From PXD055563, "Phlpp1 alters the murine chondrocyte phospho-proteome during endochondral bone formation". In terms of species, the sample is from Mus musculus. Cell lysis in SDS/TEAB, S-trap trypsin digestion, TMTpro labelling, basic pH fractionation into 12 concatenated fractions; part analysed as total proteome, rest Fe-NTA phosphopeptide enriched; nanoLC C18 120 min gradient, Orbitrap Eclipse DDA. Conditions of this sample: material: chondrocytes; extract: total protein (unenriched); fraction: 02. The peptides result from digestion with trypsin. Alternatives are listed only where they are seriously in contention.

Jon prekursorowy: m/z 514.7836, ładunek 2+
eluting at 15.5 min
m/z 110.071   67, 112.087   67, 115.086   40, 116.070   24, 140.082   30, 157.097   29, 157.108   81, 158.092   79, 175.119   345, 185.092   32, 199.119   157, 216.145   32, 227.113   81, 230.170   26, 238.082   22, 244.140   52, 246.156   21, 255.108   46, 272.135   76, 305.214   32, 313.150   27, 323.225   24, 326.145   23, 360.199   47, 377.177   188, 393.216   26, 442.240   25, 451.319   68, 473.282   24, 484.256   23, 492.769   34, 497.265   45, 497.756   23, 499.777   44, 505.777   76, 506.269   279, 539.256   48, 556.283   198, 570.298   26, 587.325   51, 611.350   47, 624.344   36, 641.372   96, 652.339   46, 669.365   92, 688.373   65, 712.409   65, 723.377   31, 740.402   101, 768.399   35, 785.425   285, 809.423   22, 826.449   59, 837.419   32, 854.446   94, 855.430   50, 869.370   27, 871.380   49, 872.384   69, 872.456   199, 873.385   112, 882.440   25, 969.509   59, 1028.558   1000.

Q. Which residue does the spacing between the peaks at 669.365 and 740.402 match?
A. The spacing of 71.037 matches alanine (A), whose residue mass is 71.037.

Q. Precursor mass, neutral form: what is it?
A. 1027.553 Da, found by subtracting 1.00728 from the m/z and multiplying the difference by 2.

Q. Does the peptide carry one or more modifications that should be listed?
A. None to report.

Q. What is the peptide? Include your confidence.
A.
* RSPTNLANR - secure, 99%

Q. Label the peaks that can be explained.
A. 175.119 = y1, 360.199 = y3, 473.282 = y4, 587.325 = y5, 688.373 = y6, 785.425 = y7, 393.216 = y7++, 872.456 = y8, 244.140 = b2, 442.240 = b4, 556.283 = b5, 669.365 = b6, 740.402 = b7, 854.446 = b8, 157.108 = y1-H2O, 158.092 = y1-NH3, 272.135 = y2-NH3, 570.298 = y5-NH3, 768.399 = y7-NH3, 855.430 = y8-NH3, 227.113 = b2-NH3, 539.256 = b5-NH3, 652.339 = b6-NH3, 723.377 = b7-NH3, 837.419 = b8-NH3, 216.145 = a2, 641.372 = a6, 712.409 = a7, 826.449 = a8, 505.777 = parent-H2O++, 506.269 = parent-NH3++, 1028.558 = parent, 157.097 = internal SP-CO, 185.092 = internal SP, 313.150 = internal PTN, 112.087 = imm. R-NH3

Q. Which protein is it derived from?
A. Basement membrane-specific heparan sulfate proteoglycan core protein (Hspg2, Q05793), residues 3029 to 3037.

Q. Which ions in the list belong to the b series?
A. b2, b4, b5, b6, b7 and b8.

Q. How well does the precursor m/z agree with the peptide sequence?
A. With a calculated m/z of 514.7834, the error comes to +0.3 ppm.

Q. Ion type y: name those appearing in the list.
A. y1, y3, y4, y5, y6, y7 and y8.